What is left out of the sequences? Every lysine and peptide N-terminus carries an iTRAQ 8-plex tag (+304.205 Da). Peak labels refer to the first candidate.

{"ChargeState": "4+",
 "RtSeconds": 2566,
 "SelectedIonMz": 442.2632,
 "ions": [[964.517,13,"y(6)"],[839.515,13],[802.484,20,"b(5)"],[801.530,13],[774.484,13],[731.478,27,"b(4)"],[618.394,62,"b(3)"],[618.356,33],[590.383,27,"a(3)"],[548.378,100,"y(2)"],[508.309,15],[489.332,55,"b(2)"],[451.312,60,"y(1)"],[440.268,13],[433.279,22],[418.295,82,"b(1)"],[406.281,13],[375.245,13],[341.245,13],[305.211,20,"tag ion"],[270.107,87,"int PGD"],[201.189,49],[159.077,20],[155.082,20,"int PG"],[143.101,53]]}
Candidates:
* LAELAPGDFPK: high
Modified residues: only the fixed ones
Calculated mass: 1765.0235 Da
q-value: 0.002
Organism: Thermococcus eurythermalis
Stretches of unproven order: P6-F9

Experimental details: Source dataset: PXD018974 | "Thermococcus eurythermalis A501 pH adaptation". Source organism: Thermococcus eurythermalis. Cells lysed in urea/thiourea/CHAPS buffer, reduced, alkylated and acetone-precipitated; trypsin digest; 8-plex iTRAQ labelling; SCX fractionation into 20 fractions; nano-LC C18 reversed-phase, TripleTOF 5600, IDA positive mode. Experimental condition: strain: A501; material: cells; medium: Thermococcales rich medium; time: mid-exponential phase; mixed conditions: pH 4, pH 7 (control), pH 9; genome: CP008887-CP008888. For digestion, trypsin was used. The instrument used was TripleTOF 5600.